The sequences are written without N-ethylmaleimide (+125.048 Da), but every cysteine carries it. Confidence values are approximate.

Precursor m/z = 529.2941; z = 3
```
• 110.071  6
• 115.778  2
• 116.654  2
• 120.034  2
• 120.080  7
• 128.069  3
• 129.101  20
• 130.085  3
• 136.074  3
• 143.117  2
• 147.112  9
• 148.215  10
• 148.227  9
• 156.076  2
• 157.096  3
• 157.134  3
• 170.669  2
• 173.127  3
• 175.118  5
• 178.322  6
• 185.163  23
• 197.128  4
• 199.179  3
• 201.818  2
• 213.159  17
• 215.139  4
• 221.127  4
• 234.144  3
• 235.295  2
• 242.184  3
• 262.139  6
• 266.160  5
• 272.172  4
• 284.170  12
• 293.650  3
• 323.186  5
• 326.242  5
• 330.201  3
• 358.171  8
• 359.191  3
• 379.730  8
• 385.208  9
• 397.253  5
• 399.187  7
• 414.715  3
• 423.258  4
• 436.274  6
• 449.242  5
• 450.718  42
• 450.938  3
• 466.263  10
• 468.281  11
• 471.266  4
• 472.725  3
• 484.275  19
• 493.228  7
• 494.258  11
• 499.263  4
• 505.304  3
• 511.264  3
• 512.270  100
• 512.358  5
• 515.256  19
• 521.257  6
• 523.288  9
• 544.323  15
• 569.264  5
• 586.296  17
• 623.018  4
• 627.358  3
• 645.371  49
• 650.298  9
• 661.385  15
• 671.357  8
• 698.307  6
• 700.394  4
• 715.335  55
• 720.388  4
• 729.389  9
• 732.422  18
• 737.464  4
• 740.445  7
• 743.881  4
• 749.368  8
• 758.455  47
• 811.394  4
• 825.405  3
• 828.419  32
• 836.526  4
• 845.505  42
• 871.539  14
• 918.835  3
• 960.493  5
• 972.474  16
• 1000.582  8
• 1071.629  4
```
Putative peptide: KNSNAAEILTFLHK, near certain
PTMs: none; Chemical formula: C71H116N20O21; Calculated mass: 1584.8624 Da; Intensity explained: 45%; Bond coverage: 10 of 13
Interpreted peaks:
- b7, 715.34
- y5, 645.37
- y6, 758.46
- b8, 828.42
- y1-H2O, 129.10
- b5, 515.26
- b6, 586.30
- y4, 544.32
- y7, 871.54
- y2, 284.17
- y1, 147.11
- prec-H2O³⁺, 523.29
- int AAEI, 385.21
- y13²⁺, 729.39
- b7²⁺, 358.17
- y8, 1000.58
- y6²⁺, 379.73
- imm F, 120.08
- y6-H2O, 740.45
- b7-NH3, 698.31
- imm H, 110.07
- y7²⁺, 436.27
- b6-NH3, 569.26
- y5²⁺, 323.19
- y3, 397.25
- y2-H2O, 266.16
- int LT, 215.14
- b13²⁺, 720.39
- int TFLH, 499.26
- b8-NH3, 811.39
- int LT-H2O, 197.13
- b8²⁺, 414.72
- y5-H2O, 627.36
- b6²⁺, 293.65
- y1-NH3, 130.09

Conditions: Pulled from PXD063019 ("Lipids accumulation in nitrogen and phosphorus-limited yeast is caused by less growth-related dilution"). Organisms in this study: Yarrowia lipolytica and Rhodotorula toruloides. Conditions of this sample: strain: IFO0880; material: cells; method: label-free data-dependent acquisition, Orbitrap Fusion Lumos. The proteins had been digested by trypsin. How were the ions fragmented? By HCD.